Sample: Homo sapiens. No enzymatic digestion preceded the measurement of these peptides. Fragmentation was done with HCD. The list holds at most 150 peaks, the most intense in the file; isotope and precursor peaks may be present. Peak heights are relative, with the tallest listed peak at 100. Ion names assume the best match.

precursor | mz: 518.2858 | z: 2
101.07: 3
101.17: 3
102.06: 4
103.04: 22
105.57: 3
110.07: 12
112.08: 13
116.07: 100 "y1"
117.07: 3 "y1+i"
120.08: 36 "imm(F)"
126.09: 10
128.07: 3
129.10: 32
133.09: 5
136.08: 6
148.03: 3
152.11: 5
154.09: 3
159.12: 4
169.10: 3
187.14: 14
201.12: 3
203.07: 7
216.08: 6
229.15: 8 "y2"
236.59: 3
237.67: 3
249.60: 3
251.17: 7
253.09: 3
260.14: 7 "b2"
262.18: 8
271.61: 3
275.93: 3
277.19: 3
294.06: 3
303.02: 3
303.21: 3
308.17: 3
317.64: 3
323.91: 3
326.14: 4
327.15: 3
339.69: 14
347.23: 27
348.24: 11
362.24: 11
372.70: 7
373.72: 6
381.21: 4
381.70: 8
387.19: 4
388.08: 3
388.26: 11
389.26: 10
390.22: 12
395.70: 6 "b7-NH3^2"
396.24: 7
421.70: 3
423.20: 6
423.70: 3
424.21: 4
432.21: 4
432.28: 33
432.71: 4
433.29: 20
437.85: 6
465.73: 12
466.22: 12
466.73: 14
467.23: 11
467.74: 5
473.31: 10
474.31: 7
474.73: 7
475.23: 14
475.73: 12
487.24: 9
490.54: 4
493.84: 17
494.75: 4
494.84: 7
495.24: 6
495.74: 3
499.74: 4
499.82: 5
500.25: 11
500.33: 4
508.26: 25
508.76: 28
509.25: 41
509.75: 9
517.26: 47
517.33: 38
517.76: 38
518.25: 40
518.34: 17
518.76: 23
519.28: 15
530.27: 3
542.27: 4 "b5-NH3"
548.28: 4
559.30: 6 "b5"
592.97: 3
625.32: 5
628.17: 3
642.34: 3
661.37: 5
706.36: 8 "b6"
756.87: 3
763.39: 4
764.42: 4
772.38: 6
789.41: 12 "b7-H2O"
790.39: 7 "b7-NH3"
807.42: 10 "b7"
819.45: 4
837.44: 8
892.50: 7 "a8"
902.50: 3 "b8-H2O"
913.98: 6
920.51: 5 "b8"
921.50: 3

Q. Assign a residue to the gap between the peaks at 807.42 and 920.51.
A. A gap of 113.09 fits leucine or isoleucine (L/I), residue mass 113.08.

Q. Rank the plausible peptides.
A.
#1 KMKGNFTLP, firm

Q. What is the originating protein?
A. Heterogeneous nuclear ribonucleoprotein U (HNRNPU, Q00839), residues 635 to 643.

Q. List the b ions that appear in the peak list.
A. b2, b5, b6, b7 and b8.